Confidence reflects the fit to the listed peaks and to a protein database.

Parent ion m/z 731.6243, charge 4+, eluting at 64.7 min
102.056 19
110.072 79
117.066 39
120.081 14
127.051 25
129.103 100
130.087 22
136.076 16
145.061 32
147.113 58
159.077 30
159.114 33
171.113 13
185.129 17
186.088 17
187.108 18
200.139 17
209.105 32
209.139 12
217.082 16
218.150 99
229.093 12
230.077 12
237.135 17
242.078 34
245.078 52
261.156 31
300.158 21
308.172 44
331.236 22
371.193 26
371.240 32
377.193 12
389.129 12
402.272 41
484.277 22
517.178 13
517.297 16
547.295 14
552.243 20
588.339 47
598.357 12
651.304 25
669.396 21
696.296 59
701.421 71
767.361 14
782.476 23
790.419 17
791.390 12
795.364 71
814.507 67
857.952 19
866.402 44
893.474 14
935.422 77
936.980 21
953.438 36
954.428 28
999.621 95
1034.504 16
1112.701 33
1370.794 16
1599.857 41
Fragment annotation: 102.06 E immonium | 110.07 H immonium | 117.07 a2 | 127.05 b2-18 | 129.10 y1-18 | 130.09 y1-17 | 145.06 b2 | 147.11 y1 | 159.08 int. AS | 159.11 int. SV-28 | 171.11 int. VA | 185.13 int. LA | 186.09 int. AN | 187.11 int. SV | 200.14 y2-18 | 209.11 int. AH | 209.14 int. HV-28 | 217.08 int. DE-28 | 218.15 y2 | 229.09 int. NN | 230.08 int. ND | 237.14 int. HV | 242.08 b3-18 | 245.08 int. DE | 300.16 int. EVA | 308.17 int. VAH | 331.24 y3 | 371.19 int. LADA | 389.13 b4 | 402.27 y4 | 517.30 y5 | 588.34 y6 | 696.30 b7 | 701.42 y7 | 795.36 b8 | 814.51 y8 | 866.40 b9 | 935.42 b10-18 | 953.44 b10 | 999.62 y10 | 1112.70 y11 | 1370.79 y13 | 1599.86 y15
Putative peptide: GSDEVAHVASVSANNDEEIGKILADAIAK
ID confidence: confident, 99%
Mods: none; Chemical formula: C123H203N35O47; Calculated mass: 2922.4571 Da; Precursor mass error: +3.8 ppm; Source protein: Chaperonin GroEL (groL, A0A0B7GQ81); Residues: 139-167; Order not shown by the fragments: G1-S2, D3-E4, V5-H7, V11-N14, N15-D16, G20-K21

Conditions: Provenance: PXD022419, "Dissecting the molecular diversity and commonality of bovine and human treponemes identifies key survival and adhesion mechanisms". Digestion of the proteins employed trypsin. Spectra were acquired on Q Exactive.